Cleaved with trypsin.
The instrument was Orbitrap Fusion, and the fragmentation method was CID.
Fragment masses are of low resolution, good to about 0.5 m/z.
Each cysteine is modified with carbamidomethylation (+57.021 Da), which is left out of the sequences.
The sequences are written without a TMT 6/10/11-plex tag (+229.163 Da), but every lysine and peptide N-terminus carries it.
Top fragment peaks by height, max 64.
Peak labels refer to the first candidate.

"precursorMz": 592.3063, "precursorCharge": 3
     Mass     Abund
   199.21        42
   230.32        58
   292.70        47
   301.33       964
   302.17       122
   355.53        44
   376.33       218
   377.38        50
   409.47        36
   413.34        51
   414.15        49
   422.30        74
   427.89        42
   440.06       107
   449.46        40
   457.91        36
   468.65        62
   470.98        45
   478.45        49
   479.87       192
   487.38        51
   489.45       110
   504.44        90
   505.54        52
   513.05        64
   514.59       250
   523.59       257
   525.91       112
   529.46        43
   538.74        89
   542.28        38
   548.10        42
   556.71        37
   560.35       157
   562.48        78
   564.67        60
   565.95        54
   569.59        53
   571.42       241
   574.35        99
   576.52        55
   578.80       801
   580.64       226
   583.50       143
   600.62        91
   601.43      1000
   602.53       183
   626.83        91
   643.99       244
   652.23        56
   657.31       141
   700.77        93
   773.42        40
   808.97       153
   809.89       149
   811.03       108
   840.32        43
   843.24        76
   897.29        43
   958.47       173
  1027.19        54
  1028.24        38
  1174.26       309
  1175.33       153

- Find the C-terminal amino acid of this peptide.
  Lysine, symbol K.

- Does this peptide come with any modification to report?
  The answer is no.

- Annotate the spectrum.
  y1 at 376.33; y2 at 504.44; y3 at 601.43; b5 at 657.31; b6(2+) at 422.30; b7 at 958.47; b7(2+) at 479.87; b8(2+) at 523.59; b11(2+) at 700.77; y2-NH3 at 487.38; y3-H2O at 583.50; y6-H2O(2+) at 457.91; b6-H2O(2+) at 413.34; b9-H2O(2+) at 578.80; b1 or y3(2+) at 301.33; y1 13C at 377.38; y3 13C at 602.53

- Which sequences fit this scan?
  1) APDGSWDSEPQK (confidence 99%)

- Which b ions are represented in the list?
  b5, b6, b7, b8 and b11.

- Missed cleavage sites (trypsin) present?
  Missed sites: 0.

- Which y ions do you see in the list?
  y1, y2 and y3.